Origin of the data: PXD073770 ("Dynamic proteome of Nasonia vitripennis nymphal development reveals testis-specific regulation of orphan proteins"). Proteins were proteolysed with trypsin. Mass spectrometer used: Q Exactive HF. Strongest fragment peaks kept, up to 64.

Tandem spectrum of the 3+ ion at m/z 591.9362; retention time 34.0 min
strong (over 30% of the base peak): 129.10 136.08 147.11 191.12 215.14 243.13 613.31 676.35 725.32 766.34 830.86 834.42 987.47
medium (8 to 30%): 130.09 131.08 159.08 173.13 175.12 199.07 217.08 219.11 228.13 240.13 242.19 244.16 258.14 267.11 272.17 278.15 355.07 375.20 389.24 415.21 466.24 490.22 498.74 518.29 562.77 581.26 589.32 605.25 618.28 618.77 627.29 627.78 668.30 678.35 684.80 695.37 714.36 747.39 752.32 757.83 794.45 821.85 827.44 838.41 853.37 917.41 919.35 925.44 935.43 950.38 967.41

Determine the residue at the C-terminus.
K (lysine).

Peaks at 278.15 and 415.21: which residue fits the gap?
The match is histidine (H): gap 137.06, residue mass 137.06.

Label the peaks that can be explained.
{"y(1)-18": 129.10, "y(1)-17": 130.09, "Imm-Y": 136.08, "y(1)": 147.11, "a(2)": 215.14, "b(2)": 243.13, "int(EH)": 267.11, "y(2)": 278.15, "y(3)": 415.21, "y(9)^2": 562.77, "y(5)": 613.31, "y(10)-18^2": 618.28, "y(10)-17^2": 618.77, "y(10)^2": 627.29, "y(11)^2": 684.80, "y(6)": 714.36, "y(12)-17^2": 757.83, "y(12)^2": 766.34, "y(13)-18^2": 821.85, "y(7)": 827.44, "y(13)^2": 830.86, "y(8)": 987.47}

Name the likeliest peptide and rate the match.
IEYDEHC(+57.02)LTPTHMK, very strong

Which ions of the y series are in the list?
y1, y2, y3, y5, y6, y7, y8, y9, y10, y11, y12 and y13.

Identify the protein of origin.
C2H2-type domain-containing protein (A0A7M7H6M0), residues 415 to 428 (shared; other genes: 1).

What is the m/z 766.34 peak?
That peak, m/z 766.34, is y(12)^2: the last 12 residues (YDEHCLTPTHMK), charge 2+.

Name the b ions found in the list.
b2.